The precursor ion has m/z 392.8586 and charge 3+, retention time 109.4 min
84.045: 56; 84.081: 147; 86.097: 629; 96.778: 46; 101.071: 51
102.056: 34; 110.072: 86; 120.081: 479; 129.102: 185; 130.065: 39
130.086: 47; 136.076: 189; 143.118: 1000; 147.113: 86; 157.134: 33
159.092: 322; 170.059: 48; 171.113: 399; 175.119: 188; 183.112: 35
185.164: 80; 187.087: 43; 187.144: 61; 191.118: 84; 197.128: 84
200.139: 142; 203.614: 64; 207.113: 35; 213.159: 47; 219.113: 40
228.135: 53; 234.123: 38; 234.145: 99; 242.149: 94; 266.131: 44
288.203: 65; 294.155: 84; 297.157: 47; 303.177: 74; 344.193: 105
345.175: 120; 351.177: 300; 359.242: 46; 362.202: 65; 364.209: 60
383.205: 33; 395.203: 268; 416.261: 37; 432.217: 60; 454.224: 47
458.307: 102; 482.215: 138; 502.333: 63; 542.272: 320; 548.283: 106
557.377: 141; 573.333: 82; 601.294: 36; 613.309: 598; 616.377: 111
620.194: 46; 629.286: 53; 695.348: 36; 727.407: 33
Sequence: (cam)-VHGMFWQSK
Confidence: 0.60
Also possible: VH(cam)GMFWQSK 0.10; something unlisted 0.30
Measured neutral mass: 1175.554 Da
Ion assignments for the leading candidate: 147.113 = y1, 234.145 = y2, 362.202 = y3, 548.283 = y4, 695.348 = y5, 294.155 = b2, 351.177 = b3, 482.215 = b4, 629.286 = b5, 130.086 = y1-NH3, 344.193 = y3-H2O, 345.175 = y3-NH3, 266.131 = y4-NH3 2+, 129.102 = a1, 454.224 = a4, 601.294 = a5, 84.045 = immonium Q-NH3, 84.081 = immonium K-NH3, 101.071 = immonium Q, 110.072 = immonium H, 120.081 = immonium F, 159.092 = immonium W

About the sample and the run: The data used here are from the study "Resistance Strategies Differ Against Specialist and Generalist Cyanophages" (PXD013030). Sample conditions: organism: Synechococcus; treatment: cyanophage infection. enzyme=trypsin. Run on Q Exactive, fragmented with HCD.